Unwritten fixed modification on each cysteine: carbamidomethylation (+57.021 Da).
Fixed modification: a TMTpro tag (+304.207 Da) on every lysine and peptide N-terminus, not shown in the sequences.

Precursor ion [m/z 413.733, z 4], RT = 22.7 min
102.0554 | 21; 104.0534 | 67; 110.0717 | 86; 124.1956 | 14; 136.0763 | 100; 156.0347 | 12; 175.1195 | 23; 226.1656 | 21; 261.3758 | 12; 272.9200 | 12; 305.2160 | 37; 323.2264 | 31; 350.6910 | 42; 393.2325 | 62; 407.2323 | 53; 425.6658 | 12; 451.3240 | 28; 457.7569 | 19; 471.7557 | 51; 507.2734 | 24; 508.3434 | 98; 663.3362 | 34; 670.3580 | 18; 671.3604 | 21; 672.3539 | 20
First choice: HGSNLEAMGK
Confidence: almost certain, 99%
Intensity explained: 58%
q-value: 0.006
Observed mass: 1650.903 Da
Annotated peaks:
102.0554 | 21 Imm-E; 104.0534 | 67 Imm-M; 110.0717 | 86 Imm-H; 124.1956 | 14 ?; 136.0763 | 100 ?; 156.0347 | 12 ?; 175.1195 | 23 ?; 226.1656 | 21 y1^2+; 261.3758 | 12 ?; 272.9200 | 12 ?; 305.2160 | 37 tag ion; 323.2264 | 31 ?; 350.6910 | 42 b4^2+; 393.2325 | 62 ?; 407.2323 | 53 b5^2+; 425.6658 | 12 ?; 451.3240 | 28 y1; 457.7569 | 19 ?; 471.7557 | 51 b6^2+; 507.2734 | 24 b7^2+; 508.3434 | 98 y2; 663.3362 | 34 ?; 670.3580 | 18 ?; 671.3604 | 21 ?; 672.3539 | 20 ?

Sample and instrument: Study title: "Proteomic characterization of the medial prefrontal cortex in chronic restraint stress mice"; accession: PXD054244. Derived from Mus musculus. Sample conditions: material: medial prefrontal cortex. Proteins were digested with trypsin. MS instrument: Orbitrap Fusion Lumos.